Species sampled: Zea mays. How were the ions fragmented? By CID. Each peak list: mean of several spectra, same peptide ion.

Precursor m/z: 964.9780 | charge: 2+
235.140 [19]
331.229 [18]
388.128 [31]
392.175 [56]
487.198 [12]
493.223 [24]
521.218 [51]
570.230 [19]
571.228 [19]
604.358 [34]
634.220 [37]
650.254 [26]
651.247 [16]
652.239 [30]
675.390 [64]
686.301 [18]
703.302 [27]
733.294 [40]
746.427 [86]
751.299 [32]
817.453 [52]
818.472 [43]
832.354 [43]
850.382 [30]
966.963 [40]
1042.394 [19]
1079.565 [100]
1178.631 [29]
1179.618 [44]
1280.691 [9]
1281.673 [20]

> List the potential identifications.
YVEEETVDFAAATTAALK 0.99

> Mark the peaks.
  331.229 y3
  604.358 y6
  675.390 y7
  746.427 y8
  817.453 y9
  1079.565 y11
  1178.631 y12
  392.175 b3
  521.218 b4
  650.254 b5
  751.299 b6
  850.382 b7
  733.294 b6-H2O
  832.354 b7-H2O
  235.140 a2
  493.223 a4
  388.128 int(EEE)
  487.198 int(VEEE)
  651.247 b5 iso1

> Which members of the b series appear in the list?
b3, b4, b5, b6 and b7.

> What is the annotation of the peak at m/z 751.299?
m/z 751.299 corresponds to b6, i.e. the first 6 residues (YVEEET), charge 1+.

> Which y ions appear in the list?
y3, y6, y7, y8, y9, y11 and y12.